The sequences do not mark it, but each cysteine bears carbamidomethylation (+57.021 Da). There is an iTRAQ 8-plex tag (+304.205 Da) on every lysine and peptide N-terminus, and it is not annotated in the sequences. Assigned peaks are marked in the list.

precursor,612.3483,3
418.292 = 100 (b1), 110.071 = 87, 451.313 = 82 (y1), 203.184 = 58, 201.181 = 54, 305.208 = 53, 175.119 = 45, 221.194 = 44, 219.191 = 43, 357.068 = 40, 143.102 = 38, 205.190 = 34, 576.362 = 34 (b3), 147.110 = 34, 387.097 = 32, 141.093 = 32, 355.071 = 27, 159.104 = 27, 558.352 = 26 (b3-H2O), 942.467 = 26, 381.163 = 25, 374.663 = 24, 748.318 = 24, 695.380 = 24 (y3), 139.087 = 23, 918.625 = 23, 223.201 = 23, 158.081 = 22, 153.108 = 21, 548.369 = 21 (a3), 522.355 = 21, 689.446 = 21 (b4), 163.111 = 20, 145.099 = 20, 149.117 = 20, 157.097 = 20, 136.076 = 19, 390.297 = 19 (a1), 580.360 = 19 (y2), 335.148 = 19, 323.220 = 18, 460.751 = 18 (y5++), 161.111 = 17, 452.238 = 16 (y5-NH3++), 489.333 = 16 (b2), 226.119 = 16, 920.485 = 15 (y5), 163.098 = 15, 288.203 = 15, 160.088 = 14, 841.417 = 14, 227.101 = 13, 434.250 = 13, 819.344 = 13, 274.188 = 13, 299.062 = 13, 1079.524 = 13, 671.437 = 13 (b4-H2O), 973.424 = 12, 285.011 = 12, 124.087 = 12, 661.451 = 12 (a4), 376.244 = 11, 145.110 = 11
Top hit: LASLPEPQDEK
P(correct): 99%
Modified residues: only the fixed ones
Formula: C67[13C]14H135N19[15N]2O26
Calculated monoisotopic mass: 1834.0298 Da
Error: -3.6 ppm
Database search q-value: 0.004
Precursor neutral mass: 1834.023 Da
Residues the ladder does not order: P5-E6, P7-Q8

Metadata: Sample source (organism): Sus scrofa domesticus. Weaned piglets were fed a control diet (1.31% lysine), a lysine-deficient diet (0.83%), or a lysine-deficient diet followed by rescue with the control level, to test whether satellite cells and the mTORC1 pathway mediate lysine-driven muscle growth. Longissimus dorsi muscle from day 28 was analysed by 8-plex iTRAQ proteomics, with the three diet groups multiplexed in each run. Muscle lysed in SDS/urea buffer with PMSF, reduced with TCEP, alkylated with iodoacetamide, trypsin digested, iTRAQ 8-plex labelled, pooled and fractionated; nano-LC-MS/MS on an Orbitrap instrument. Conditions of this sample: run type: fraction series; strain: Duroc x Landrace x Large White crossbred; material: longissimus dorsi skeletal muscle; multiplexed diets: control (1.31% lysine), lysine deficiency (0.83% lysine), lysine rescue, pooled reference; fraction: 8. Peptides were generated by digestion with trypsin. MS2 spectra: HCD, acquired on Orbitrap Fusion.